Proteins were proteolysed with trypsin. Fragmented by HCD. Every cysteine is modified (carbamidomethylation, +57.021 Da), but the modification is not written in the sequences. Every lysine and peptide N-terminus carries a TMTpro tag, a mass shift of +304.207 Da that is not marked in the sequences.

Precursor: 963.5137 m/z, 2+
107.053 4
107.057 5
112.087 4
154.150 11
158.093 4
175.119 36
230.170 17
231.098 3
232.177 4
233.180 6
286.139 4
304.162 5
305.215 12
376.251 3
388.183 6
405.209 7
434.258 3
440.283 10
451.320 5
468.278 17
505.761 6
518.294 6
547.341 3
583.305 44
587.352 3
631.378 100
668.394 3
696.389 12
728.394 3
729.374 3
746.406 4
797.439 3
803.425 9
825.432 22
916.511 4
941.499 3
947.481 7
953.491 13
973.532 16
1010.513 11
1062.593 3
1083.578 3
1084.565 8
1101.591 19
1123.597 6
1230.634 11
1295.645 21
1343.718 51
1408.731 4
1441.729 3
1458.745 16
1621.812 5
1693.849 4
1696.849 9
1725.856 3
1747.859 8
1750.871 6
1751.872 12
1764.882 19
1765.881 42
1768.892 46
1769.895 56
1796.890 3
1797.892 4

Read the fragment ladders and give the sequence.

With a charge of 2+, the precursor at m/z 963.5137 amounts to 1925.013 Da as a neutral molecule.

The y ions, taken from the C-terminus, build up from water plus a proton (19.018):
y1 175.119: +156.101 = R
y2 304.162: +129.043 = E
y3 405.209: +101.047 = T
y4 518.294: +113.085 = L/I
y5 631.378: +113.084 = L/I
y6 746.406: +115.028 = D
y7 803.425: +57.019 = G
y8 916.511: +113.086 = L/I
y9 973.532: +57.021 = G
y10 1101.591: +128.059 = Q
y11 1230.634: +129.043 = E
y12 1343.718: +113.084 = L/I
y13 1458.745: +115.027 = D
Gap from the last y ion to MH+: 467.28 = Y with the terminal +304.21

b ladder (N-terminus first), start = proton (1.007):
b1 468.278: +467.271 = Y with the terminal +304.21
b2 583.305: +115.027 = D
b3 696.389: +113.084 = L/I
b4 825.432: +129.043 = E
b5 953.491: +128.059 = Q
b6 1010.513: +57.022 = G
b7 1123.597: +113.084 = L/I
b9 1295.645: +172.048 = a gap that could be D + G
b10 1408.731: +113.086 = L/I

YDLEQGLGDLLTER matches; calculated mass 1925.007 Da. The ladders do not distinguish L from I.

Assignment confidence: very high, 99%
Ion assignments:
112.09  immonium R-NH3
158.09  y1-NH3+
175.12  y1+
231.10  internal TE
286.14  internal LGD
304.16  y2+
305.22  intact tag
388.18  y3-NH3+
405.21  y3+
440.28  a1+
468.28  b1+
518.29  y4+
583.31  b2+
631.38  y5+
668.39  a3+
696.39  b3+
728.39  y6-H2O+
729.37  y6-NH3+
746.41  y6+
797.44  a4+
803.43  y7+
825.43  b4+
916.51  y8+
953.49  b5+
973.53  y9+
1010.51  b6+
1083.58  y10-H2O+
1084.57  y10-NH3+
1101.59  y10+
1123.60  b7+
1230.63  y11+
1295.65  b9+
1343.72  y12+
1408.73  b10+
1441.73  y13-NH3+
1458.75  y13+